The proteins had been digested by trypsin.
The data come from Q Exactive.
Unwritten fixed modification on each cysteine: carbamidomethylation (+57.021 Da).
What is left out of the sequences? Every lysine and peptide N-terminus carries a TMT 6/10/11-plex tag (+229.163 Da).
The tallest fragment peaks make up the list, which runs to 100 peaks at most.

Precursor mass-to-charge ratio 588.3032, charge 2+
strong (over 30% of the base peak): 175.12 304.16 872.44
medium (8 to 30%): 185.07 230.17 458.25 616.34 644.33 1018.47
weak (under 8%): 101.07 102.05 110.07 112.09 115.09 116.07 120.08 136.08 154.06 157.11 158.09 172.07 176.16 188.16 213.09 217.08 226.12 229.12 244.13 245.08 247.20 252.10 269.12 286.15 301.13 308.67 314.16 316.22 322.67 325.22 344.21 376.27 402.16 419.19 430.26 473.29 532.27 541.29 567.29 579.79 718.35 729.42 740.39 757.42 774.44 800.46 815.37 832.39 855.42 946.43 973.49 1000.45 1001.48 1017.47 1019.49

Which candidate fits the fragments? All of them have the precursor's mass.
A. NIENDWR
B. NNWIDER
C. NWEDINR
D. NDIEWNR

B; NNWIDER.

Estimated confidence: very strong, 99%
Fragment matches:
| m/z | ion |
|---|---|
| 175.12 | y1 |
| 304.16 | y2 |
| 419.19 | y3 |
| 532.27 | y4 |
| 718.35 | y5 |
| 832.39 | y6 |
| 344.21 | b1 |
| 458.25 | b2 |
| 644.33 | b3 |
| 757.42 | b4 |
| 872.44 | b5 |
| 1001.48 | b6 |
| 157.11 | y1-H2O |
| 158.09 | y1-NH3 |
| 286.15 | y2-H2O |
| 402.16 | y3-NH3 |
| 815.37 | y6-NH3 |
| 740.39 | b4-NH3 |
| 855.42 | b5-NH3 |
| 316.22 | a1 |
| 430.26 | a2 |
| 616.34 | a3 |
| 729.42 | a4 |
| 973.49 | a6 |
| 579.79 | precursor-NH3^2 |
| 217.08 | internal DE-CO |
| 229.12 | internal ID |
| 245.08 | internal DE |
| 301.13 | internal NW |
| 102.05 | imm E |
| 112.09 | imm R-NH3 |
| 230.17 | tag ion |